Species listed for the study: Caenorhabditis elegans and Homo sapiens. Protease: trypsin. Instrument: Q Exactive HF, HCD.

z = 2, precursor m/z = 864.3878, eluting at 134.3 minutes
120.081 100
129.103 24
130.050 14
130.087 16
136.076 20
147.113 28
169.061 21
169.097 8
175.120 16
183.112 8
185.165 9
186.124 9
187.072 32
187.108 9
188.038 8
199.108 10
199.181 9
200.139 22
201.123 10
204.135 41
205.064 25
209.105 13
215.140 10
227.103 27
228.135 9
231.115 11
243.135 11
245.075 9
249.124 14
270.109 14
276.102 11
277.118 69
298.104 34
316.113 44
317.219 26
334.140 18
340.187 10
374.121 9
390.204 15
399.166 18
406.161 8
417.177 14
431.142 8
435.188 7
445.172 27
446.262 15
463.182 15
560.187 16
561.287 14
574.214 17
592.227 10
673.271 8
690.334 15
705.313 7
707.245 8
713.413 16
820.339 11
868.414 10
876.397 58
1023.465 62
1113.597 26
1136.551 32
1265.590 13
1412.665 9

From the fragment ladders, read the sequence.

The precursor sits at m/z 864.3878 with charge 2+, so the neutral mass is 1726.761 Da.

Reading from the C-terminal end, the y series starts at water plus a proton (19.018):
y1 147.113: +128.095 = K
y2 204.135: +57.022 = G
y3 317.219: +113.084 = L/I
y4 446.262: +129.043 = E
y5 561.287: +115.025 = D
y6 690.334: +129.047 = E
y ion 876.397: +186.063 = possibly W, or A + D, or E + G (order not shown)
y ion 1023.465: +147.068 = F
y ion 1136.551: +113.086 = L/I
y ion 1265.590: +129.039 = E
y ion 1412.665: +147.075 = F
Delta (MH+ - last y): 315.10 = possibly E + W (order not shown)

From a start of one proton (1.007), the b ions read from the N-terminal end:
b ion 187.072: +186.065 = possibly W, or A + D, or E + G (order not shown)
b ion 316.113: +129.041 = E
b ion 463.182: +147.069 = F
b ion 592.227: +129.045 = E
b ion 705.313: +113.086 = L/I

Result: [gap 186.065]EFELF[gap 186.063]EDELGK, incomplete where a mass is shown. Each L may be isoleucine.

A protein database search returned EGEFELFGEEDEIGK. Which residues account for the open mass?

186.065 = EG (calculated 186.064)
186.063 = GE (calculated 186.064)
Whole peptide: calculated 1726.757 Da, measured 1726.761.

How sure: secure
Ion assignments: 120.081 -> Imm-F | 129.103 -> y1-H2O | 130.087 -> y1-NH3 | 147.113 -> y1 | 169.061 -> b2-H2O | 186.124 -> y2-H2O | 187.072 -> b2 | 187.108 -> y2-NH3 | 204.135 -> y2 | 215.140 -> EL-CO internal | 243.135 -> EL internal | 245.075 -> ED internal | 249.124 -> EF-CO internal | 277.118 -> EF internal | 298.104 -> b3-H2O | 316.113 -> b3 | 317.219 -> y3 | 334.140 -> GEF internal | 374.121 -> EED internal | 390.204 -> FEL internal | 406.161 -> EFE internal | 431.142 -> GEED internal | 435.188 -> a4 | 445.172 -> b4-H2O | 446.262 -> y4 | 463.182 -> b4 | 561.287 -> y5 | 574.214 -> b5-H2O | 592.227 -> b5 | 690.334 -> y6 | 705.313 -> b6 | 876.397 -> y8 | 1023.465 -> y9 | 1136.551 -> y10 | 1265.590 -> y11 | 1412.665 -> y12